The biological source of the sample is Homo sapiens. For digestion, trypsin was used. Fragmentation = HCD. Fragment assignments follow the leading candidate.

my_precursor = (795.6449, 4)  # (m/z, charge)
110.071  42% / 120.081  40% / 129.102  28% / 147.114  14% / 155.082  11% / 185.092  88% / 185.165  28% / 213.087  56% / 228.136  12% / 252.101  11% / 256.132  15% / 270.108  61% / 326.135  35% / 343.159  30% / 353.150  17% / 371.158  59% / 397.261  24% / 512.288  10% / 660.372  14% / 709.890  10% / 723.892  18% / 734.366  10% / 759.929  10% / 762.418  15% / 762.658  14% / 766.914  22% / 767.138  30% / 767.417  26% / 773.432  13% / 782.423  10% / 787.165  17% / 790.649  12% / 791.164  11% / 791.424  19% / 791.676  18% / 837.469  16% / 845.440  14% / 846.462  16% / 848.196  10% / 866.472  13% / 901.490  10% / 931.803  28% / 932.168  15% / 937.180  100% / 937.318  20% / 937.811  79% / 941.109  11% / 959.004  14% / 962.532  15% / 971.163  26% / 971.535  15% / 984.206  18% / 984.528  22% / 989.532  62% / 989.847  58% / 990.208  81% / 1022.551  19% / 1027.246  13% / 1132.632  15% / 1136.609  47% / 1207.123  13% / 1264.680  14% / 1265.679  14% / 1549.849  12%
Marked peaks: y_1 +K = 147.114, y_3 +HI = 397.261, y_4 +D = 512.288, y_6 +WF = 845.440, y_21+++ = 866.472, y_25+++ = 989.847, b_2 +DP = 213.087, b_3 +G = 270.108, b_4 +T = 371.158, y_1-H2O = 129.102, b_3-H2O = 252.101, b_4-H2O = 353.150, a_2 = 185.092, p-H2O++++ = 791.164, int. PGT = 256.132, immonium H = 110.071, immonium F = 120.081
Putative peptide: DPGTPDQFLRDFLKGEVQFGSWFDHIK
Posterior probability: 0.90
Modified residues: none; Elemental formula: C148H211N37O42; Theoretical neutral mass: 3178.5512 Da; Matched intensity: 34%; Cleavages seen: 8 of 26; Species: Homo sapiens